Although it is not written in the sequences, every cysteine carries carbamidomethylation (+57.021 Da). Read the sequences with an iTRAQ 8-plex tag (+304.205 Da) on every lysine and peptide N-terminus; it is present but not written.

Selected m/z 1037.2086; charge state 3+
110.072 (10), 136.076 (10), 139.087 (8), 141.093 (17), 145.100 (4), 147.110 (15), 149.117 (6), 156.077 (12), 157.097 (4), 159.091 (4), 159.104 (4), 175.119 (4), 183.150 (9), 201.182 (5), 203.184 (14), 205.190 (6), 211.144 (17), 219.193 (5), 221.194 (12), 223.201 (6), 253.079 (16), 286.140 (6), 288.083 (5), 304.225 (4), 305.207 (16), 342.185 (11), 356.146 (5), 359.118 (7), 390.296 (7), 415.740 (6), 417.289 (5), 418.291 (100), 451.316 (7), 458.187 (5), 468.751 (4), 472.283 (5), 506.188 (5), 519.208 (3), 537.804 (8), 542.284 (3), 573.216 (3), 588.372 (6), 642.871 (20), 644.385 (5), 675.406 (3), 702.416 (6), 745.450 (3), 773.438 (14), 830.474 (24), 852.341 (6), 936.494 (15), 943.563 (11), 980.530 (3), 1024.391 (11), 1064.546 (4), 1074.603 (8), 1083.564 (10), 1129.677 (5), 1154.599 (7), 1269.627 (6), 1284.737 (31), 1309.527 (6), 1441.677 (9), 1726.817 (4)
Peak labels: 418.291 [b1], 1284.737 [y9], 830.474 [y5], 642.871 [y9 2+], 211.144 [internal PL], 936.494 [b5], 773.438 [b4], 156.077 [y1], 943.563 [y6], 342.185 [internal PLM], 136.076 [Imm-Y], 110.072 [Imm-H], 1083.564 [b6], 1441.677 [b10], 183.150 [internal PL-CO], 537.804 [y7 2+], 1074.603 [y7], 390.296 [a1], 359.118 [internal ADGD], 1154.599 [b7], 702.416 [y3], 588.372 [y2], 1269.627 [b8], 286.140 [internal DVA], 415.740 [y5 2+], 288.083 [internal DGD], 356.146 [internal PEE], 644.385 [b3], 472.283 [y6 2+], 1726.817 [b13], 519.208 [internal PEEY], 675.406 [internal GANK]
Plausible peptides: {"LPEEYFADGDVADVPLMIGANKH": "near certain, 99%"}
Mods: only the fixed ones
Elemental formula: C126[13C]14H217N33[15N]2O42S
Calculated mass: 3108.6051 Da
Error: -0.4 ppm
Explained intensity: 64%
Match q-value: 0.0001
Species: Penaeus vannamei
Measured neutral mass: 3108.604 Da
Peptide ends: one end was not made by the enzyme
Order taken from the database: P2-E3, G9-D10, V11-D13, P15-L16, G19-A20

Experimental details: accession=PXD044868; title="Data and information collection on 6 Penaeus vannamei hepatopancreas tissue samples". The sample is from Penaeus vannamei. Sample conditions: material: hepatopancreas; treatment: white spot syndrome virus infection; time: 12 h post infection. Proteins were cut into peptides with trypsin. Acquisition instrument: Q Exactive HF.